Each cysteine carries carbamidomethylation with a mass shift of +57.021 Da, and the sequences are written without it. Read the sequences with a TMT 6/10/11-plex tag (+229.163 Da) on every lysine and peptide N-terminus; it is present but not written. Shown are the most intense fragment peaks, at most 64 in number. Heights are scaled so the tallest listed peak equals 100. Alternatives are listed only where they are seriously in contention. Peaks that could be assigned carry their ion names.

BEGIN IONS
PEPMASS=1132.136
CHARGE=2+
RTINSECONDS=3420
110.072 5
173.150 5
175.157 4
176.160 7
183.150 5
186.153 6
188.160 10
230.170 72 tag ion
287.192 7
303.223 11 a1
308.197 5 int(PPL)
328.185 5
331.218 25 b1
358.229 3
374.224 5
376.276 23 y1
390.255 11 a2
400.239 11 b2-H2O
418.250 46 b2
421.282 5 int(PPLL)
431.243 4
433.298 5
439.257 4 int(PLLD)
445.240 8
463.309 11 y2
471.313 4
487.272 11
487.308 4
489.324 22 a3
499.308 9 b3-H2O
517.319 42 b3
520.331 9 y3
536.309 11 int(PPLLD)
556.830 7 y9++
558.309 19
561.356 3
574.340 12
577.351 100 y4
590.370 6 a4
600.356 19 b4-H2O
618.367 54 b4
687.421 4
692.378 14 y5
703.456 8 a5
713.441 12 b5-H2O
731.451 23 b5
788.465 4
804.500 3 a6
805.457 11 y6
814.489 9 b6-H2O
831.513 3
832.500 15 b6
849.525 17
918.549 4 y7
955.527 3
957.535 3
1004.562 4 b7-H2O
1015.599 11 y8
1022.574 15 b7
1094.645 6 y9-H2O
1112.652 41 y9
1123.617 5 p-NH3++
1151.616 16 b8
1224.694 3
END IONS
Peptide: TSVTLTW(+3.99)EPPLLDGGSK - 90%
Monoisotopic mass: 2262.2513 Da | Explained intensity: 81% | Cleavages seen: 16 of 16 | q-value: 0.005 | Source protein: Titin (Ttn, A2ASS6) | Position in protein: 23755-23771 | Organism: Mus musculus | Measured neutral mass: 2262.257 Da

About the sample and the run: Sample organism: Mus musculus. Experimental condition: strain: C57BL/6 background; material: tibialis anterior muscle; health: mixed: healthy and Duchenne muscular dystrophy models; time: 16 weeks of age; multiplexed genotypes: wild type, mdx, mdx52 (3 mice each); fraction: IEF fraction 45. The enzyme used for digestion was trypsin. Fragmentation: HCD; instrument: Q Exactive.